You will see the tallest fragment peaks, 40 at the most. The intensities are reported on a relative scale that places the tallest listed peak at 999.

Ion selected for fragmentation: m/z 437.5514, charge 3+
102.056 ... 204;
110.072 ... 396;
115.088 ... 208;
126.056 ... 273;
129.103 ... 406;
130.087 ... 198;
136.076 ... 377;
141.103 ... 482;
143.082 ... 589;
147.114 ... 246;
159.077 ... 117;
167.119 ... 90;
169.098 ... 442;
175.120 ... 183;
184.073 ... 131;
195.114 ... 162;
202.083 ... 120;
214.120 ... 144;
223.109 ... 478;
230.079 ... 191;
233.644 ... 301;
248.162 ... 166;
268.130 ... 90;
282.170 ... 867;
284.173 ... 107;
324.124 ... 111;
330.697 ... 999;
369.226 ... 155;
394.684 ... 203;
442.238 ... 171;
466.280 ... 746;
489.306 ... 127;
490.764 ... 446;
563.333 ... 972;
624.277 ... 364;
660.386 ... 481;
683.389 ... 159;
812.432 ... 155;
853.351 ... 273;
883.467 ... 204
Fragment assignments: {"E immonium": 102.056, "H immonium": 110.072, "y1-H2O": 129.103, "y1-NH3": 130.087, "y1": 147.114, "a2": 202.083, "b2": 230.079, "y2": 248.162, "y8++": 442.238, "y4": 489.306, "y9++": 490.764, "y6": 683.389, "y7": 812.432, "y8": 883.467}
Leading candidate: NDTPAEGHLQTK
Confidence: firm
Other possibilities: -
Chemical formula: C54H87N17O21 | Matched intensity: 25% | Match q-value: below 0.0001 | Protein match: Clathrin heavy chain (CHC1, A0A1D8PPS9) | Residues: 574-585 | Protein's organism: Candida albicans | Observed mass: 1309.632 Da | Residues whose order the peaks leave open: N1-D2, G7-H8, L9-Q10

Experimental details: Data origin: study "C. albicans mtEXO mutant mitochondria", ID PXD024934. Derived from Candida albicans. The study examines how loss of the main mitochondrial RNA-degrading complex (mtEXO) changes the mitochondrial proteome of Candida albicans. Proteins from mitochondria isolated from mutant and control strains were compared by LC-MS/MS. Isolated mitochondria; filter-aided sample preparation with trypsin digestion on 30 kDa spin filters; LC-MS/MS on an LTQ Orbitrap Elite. The peptides come from proteins digested with trypsin. The mass spectrometer used was LTQ Orbitrap Elite, with HCD as the fragmentation method.